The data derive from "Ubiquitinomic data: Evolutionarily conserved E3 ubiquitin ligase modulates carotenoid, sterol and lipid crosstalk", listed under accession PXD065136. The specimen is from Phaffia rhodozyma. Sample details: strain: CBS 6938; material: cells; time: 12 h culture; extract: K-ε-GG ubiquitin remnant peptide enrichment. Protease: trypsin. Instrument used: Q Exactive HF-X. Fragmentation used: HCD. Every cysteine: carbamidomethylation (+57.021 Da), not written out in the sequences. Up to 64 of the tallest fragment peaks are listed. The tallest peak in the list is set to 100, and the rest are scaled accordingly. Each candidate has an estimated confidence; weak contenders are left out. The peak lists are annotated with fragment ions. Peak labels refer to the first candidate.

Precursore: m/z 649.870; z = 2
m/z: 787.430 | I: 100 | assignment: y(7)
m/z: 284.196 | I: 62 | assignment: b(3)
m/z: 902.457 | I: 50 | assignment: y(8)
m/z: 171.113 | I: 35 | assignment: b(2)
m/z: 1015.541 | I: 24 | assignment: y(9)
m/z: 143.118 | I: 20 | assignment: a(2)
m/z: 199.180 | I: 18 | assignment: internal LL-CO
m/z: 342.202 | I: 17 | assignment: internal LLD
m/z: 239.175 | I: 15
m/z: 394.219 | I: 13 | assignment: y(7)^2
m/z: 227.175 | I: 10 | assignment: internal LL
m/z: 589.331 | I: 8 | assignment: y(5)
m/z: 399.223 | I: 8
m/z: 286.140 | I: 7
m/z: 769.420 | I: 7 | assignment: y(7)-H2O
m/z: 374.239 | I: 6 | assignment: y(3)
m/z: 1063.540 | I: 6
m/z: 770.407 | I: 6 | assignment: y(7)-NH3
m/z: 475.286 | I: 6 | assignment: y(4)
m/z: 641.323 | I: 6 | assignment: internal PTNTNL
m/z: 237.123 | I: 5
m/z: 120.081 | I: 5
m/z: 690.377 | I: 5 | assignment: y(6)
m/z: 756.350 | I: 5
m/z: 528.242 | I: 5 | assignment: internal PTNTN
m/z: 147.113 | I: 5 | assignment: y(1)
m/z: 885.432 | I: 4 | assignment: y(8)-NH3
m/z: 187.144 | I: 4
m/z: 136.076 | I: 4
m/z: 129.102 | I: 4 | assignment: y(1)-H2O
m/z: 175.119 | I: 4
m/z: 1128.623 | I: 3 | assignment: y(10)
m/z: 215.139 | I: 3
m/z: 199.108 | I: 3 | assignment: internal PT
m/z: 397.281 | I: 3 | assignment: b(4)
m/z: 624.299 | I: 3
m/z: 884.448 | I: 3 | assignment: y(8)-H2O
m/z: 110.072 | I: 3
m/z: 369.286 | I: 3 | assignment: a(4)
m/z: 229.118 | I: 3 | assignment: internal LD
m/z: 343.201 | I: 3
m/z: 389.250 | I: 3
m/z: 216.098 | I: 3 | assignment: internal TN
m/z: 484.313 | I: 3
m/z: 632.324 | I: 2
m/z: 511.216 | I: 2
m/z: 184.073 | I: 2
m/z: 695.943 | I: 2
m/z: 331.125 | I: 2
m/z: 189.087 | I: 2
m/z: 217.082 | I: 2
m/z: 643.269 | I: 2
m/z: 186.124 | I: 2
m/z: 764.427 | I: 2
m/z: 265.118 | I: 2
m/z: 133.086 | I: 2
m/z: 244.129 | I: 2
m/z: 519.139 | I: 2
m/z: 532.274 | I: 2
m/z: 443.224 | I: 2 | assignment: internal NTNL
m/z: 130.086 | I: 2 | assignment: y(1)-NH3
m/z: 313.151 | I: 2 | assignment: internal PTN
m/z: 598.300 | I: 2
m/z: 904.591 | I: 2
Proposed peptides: {"GLLLDPTNTNLK": "99%"}
Molecular formula: C57H99N15O19
Intensity explained: 79%
Cleavages seen: 9 of 11
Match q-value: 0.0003
Source protein: TPR repeat-containing protein (A0A0F7SEX5)
Location: 203-214
Organism: Phaffia rhodozyma
Observed mass: 1297.725 Da
Order not fixed by the main ion series: G1-L2, N10-L11